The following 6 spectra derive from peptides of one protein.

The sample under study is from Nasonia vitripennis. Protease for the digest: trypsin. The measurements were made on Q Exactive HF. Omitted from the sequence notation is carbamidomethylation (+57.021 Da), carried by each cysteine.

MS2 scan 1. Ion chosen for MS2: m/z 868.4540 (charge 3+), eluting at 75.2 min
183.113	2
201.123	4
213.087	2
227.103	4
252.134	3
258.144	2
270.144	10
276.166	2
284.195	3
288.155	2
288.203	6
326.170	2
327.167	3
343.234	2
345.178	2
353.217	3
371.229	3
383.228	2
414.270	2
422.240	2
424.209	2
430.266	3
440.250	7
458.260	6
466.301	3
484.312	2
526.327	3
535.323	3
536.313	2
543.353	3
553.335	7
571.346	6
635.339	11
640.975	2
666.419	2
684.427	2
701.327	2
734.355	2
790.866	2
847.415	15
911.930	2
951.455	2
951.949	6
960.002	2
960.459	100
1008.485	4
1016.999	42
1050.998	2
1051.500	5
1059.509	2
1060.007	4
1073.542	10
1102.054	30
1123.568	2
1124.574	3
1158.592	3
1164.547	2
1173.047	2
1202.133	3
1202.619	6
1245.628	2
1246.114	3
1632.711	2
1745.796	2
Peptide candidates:
#1 LSSLGILPELNSPEYSSRENELR | fairly high, 90%
Explained peaks: 960.459 (y16^2+), 1016.999 (y17^2+), 1102.054 (y19^2+), 847.415 (y14^2+), 1073.542 (y18^2+), 270.144 (b3-H2O), 440.250 (b5-H2O), 553.335 (b6-H2O), 458.260 (b5), 951.949 (y16-NH3^2+), 571.346 (b6), 288.203 (y2), 227.103 (internal-PE), 201.123 (b2), 1008.485 (y17-NH3^2+), 543.353 (a6), 284.195 (internal-LGI), 371.229 (internal-SLGI), 430.266 (a5), 911.930 (y15^2+), 1245.628 (y22^2+), 345.178 (internal-SSLG), 790.866 (y13^2+), 258.144 (internal-SLG), 666.419 (b7-H2O), 288.155 (b3), 684.427 (b7), 383.228 (b4-H2O), 951.455 (y16-H2O^2+), 183.113 (b2-H2O)

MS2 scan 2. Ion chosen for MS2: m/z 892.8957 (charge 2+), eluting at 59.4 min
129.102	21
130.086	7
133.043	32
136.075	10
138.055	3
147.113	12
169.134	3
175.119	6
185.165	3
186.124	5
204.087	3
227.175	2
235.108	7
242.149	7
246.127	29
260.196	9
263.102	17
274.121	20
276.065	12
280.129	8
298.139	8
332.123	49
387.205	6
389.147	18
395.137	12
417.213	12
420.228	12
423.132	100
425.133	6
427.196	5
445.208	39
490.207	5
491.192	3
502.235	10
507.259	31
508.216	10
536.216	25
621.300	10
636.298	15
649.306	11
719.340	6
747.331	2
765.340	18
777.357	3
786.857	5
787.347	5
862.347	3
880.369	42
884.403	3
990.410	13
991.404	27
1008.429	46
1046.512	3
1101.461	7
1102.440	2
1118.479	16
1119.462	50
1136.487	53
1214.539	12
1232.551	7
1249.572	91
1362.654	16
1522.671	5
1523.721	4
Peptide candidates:
#1 FDCILQQDEESCLK | high, 99%
Explained peaks: 423.132 (b3), 1249.572 (y10), 1136.487 (y9), 1119.462 (y9-NH3), 1008.429 (y8), 880.369 (y7), 133.043 (Imm-C(cam)), 507.259 (y4), 246.127 (internal-CI-CO), 991.404 (y8-NH3), 536.216 (b4), 129.102 (y1-H2O), 274.121 (internal-CI), 389.147 (internal-DCI), 765.340 (y6), 263.102 (b2), 1362.654 (y11), 1118.479 (y9-H2O), 636.298 (y5), 990.410 (y8-H2O), 420.228 (y3), 147.113 (y1), 395.137 (a3), 276.065 (internal-DC), 649.306 (b5), 502.235 (internal-DCIL), 260.196 (y2), 130.086 (y1-NH3), 242.149 (internal-LQ), 235.108 (a2), 1232.551 (y10-NH3), 387.205 (internal-CIL), 1522.671 (y12), 777.357 (b6), 747.331 (y6-H2O), 227.175 (internal-IL)

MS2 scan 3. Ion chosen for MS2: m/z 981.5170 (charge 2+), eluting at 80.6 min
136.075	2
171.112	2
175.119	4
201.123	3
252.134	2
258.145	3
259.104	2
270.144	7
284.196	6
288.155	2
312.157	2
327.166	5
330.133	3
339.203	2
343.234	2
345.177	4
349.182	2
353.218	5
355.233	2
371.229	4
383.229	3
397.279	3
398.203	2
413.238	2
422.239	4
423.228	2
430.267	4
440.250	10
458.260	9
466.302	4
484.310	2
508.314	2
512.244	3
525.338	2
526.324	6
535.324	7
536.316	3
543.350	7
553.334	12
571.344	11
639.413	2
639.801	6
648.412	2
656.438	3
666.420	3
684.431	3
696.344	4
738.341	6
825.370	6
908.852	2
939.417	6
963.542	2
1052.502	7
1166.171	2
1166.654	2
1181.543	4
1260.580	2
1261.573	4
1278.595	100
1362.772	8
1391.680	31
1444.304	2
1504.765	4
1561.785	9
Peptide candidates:
#1 LSSLGILPELNSPEYSSR | high, 99%
Explained peaks: 1278.595 (y11), 1391.680 (y12), 553.334 (b6-H2O), 571.344 (b6), 440.250 (b5-H2O), 458.260 (b5), 1561.785 (y14), 1052.502 (y9), 543.350 (a6), 270.144 (b3-H2O), 738.341 (y6), 939.417 (y8), 284.196 (internal-LGI), 639.801 (y11^2+), 825.370 (y7), 1261.573 (y11-NH3), 345.177 (internal-SSLG), 1504.765 (y13), 371.229 (internal-SLGI), 696.344 (y12^2+), 175.119 (y1), 1181.543 (y10), 430.267 (a5), 666.420 (b7-H2O), 684.431 (b7), 512.244 (y4), 656.438 (a7), 397.279 (internal-LGIL), 201.123 (b2), 258.145 (internal-SLG), 383.229 (b4-H2O), 288.155 (b3), 1260.580 (y11-H2O), 171.112 (internal-LG), 349.182 (y3), 136.075 (Imm-Y)

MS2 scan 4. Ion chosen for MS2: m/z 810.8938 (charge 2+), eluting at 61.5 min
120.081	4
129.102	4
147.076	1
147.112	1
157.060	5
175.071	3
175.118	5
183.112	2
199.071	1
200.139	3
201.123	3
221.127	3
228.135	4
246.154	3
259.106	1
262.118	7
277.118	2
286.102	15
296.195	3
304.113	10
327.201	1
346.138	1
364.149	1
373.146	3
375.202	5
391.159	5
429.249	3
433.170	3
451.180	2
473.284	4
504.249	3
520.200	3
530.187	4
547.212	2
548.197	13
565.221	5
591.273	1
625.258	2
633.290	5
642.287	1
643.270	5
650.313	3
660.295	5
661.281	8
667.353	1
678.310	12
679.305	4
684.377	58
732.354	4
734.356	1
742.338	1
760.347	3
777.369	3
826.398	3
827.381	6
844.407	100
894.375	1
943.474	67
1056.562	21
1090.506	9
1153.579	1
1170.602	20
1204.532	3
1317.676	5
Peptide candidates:
#1 SSEFNLVCPNGGIAR | high, 99%
Explained peaks: 844.407 (y8), 943.474 (y9), 684.377 (y7), 1056.562 (y10), 1170.602 (y11), 286.102 (b3-H2O), 548.197 (b5-NH3), 678.310 (b6), 304.113 (b3), 661.281 (b6-NH3), 262.118 (internal-FN), 827.381 (y8-NH3), 660.295 (b6-H2O), 1317.676 (y12), 175.118 (y1), 157.060 (b2-H2O), 565.221 (b5), 375.202 (internal-FNL), 391.159 (internal-EFN), 228.135 (internal-NL), 473.284 (y5), 120.081 (Imm-F), 175.071 (b2), 246.154 (y2), 373.146 (internal-EFN-H2O), 650.313 (a6), 760.347 (b7-NH3), 200.139 (internal-NL-CO), 777.369 (b7), 433.170 (b4-H2O), 451.180 (b4), 547.212 (b5-H2O), 277.118 (internal-EF), 327.201 (internal-NLV), 1153.579 (y11-NH3), 667.353 (y7-NH3), 147.076 (a2), 346.138 (internal-SEF-H2O), 259.106 (internal-EF-H2O), 364.149 (internal-SEF)

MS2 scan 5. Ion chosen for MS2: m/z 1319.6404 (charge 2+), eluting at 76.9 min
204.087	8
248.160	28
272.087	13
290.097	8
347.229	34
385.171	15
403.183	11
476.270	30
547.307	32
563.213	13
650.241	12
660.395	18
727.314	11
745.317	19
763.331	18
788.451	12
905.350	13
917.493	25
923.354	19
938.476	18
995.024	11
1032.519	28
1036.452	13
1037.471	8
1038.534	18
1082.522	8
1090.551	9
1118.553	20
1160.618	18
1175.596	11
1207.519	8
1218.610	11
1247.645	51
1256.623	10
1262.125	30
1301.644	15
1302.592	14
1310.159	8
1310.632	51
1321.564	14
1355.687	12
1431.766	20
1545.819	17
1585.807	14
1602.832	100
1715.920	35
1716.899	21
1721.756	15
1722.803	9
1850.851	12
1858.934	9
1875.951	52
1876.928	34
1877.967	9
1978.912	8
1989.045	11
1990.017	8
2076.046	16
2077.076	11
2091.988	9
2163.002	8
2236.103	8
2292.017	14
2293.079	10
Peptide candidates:
#1 DSSLCSLCIGNLASKDEQLAEVTK | high, 99%
Explained peaks: 1602.832 (y15), 1875.951 (y17), 1310.632 (p-H2O^2+), 1247.645 (y11), 1715.920 (y16), 347.229 (y3), 547.307 (y5), 1262.125 (y23^2+), 476.270 (y4), 1032.519 (y9), 248.160 (y2), 917.493 (y8), 1431.766 (y13), 1118.553 (y20^2+), 923.354 (b8), 745.317 (b7-H2O), 1160.618 (y10), 763.331 (b7), 938.476 (y17^2+), 1038.534 (y19^2+), 660.395 (y6), 1545.819 (y14), 2076.046 (y19), 385.171 (b4-H2O), 1301.644 (y12-NH3), 1302.592 (b12-H2O), 2292.017 (b21), 1585.807 (y15-NH3), 563.213 (b5), 905.350 (b8-H2O), 272.087 (b3-H2O), 1036.452 (b9), 650.241 (b6), 788.451 (y7), 1850.851 (b17), 403.183 (b4), 1989.045 (y18), 995.024 (y18^2+), 1218.610 (y22^2+), 1858.934 (y17-NH3), 2091.988 (b19), 1978.912 (b18), 290.097 (b3), 1037.471 (b19-H2O^2+), 2163.002 (b20), 1207.519 (b11), 2236.103 (y20)

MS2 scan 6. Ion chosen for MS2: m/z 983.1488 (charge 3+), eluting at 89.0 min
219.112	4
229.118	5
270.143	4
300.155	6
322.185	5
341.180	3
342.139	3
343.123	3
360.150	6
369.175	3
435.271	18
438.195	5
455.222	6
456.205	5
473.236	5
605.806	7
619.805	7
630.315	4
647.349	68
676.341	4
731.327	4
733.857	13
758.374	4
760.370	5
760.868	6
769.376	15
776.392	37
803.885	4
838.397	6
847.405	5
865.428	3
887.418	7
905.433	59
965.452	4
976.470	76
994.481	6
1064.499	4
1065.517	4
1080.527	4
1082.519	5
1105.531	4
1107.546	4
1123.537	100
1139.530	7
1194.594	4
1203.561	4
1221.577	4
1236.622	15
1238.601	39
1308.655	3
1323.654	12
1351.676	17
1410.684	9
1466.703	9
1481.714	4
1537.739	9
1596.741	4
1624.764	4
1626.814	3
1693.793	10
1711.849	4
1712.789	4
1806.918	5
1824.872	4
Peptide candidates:
#1 SANSLEELTHGVLDASSLFAEEPDLFR | high, 99%
Explained peaks: 1123.537 (y9), 976.470 (y8), 647.349 (y5), 905.433 (y7), 1238.601 (b12), 776.392 (y6), 435.271 (y3), 1351.676 (b13), 1236.622 (y10), 769.376 (b15^2+), 733.857 (b14^2+), 1323.654 (y11), 1693.793 (b17-H2O), 1466.703 (b14), 1410.684 (y12), 1537.739 (b15), 619.805 (b12^2+), 887.418 (y7-H2O), 1139.530 (b11), 455.222 (b5-H2O), 360.150 (b4), 300.155 (internal-LDA), 760.868 (b15-NH3^2+), 229.118 (internal-LD), 456.205 (b5-NH3), 847.405 (b17-H2O^2+), 473.236 (b5), 1082.519 (b10), 760.370 (b15-H2O^2+), 322.185 (y2), 1624.764 (b16), 219.112 (internal-FA), 630.315 (y5-NH3), 803.885 (b16-H2O^2+), 1481.714 (y13), 1596.741 (y14), 1824.872 (b18), 1064.499 (b10-H2O), 1105.531 (y9-H2O), 1221.577 (b12-NH3), 731.327 (b7), 758.374 (y6-H2O), 676.341 (b13^2+), 342.139 (b4-H2O), 343.123 (b4-NH3)

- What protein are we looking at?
  Transferrin (A0A7M7QMN1).

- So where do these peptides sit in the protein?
  LSSLGILPELNSPEYSSR (158-175), LSSLGILPELNSPEYSSRENELR (158-180), FDCILQQDEESCLK (426-439), DSSLCSLCIGNLASKDEQLAEVTK (552-575), SSEFNLVCPNGGIAR (618-632), SANSLEELTHGVLDASSLFAEEPDLFR (656-682).

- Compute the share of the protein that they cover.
  The protein has 724 residues and they cover 103 of them (14%).